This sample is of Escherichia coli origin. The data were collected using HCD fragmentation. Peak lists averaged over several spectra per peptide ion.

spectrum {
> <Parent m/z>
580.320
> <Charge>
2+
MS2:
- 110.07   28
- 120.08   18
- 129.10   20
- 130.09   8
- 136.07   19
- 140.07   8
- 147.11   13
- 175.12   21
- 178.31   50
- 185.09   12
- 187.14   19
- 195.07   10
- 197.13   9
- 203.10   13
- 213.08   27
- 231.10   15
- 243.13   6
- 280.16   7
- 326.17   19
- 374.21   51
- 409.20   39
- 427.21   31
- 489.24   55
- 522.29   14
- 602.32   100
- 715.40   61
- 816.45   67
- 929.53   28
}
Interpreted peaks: 175.12 = y1 +R | 374.21 = y4 +GAA | 489.24 = y5 +D | 602.32 = y6 +L | 715.40 = y7 +L | 816.45 = y8 +T | 929.53 = y9 +L | 231.10 = b2 +ET | 213.08 = b2-H2O | 326.17 = b3-H2O | 427.21 = b4-H2O | 203.10 = a2
Peptide call: ETLTLLDGAAR (99%)
Mods: none
Chemical formula: C49H86N14O18
Intensity explained: 64%
Source protein: Multifunctional conjugation protein TraI (traI, P14565)
Location: 517-527
Organism: Escherichia coli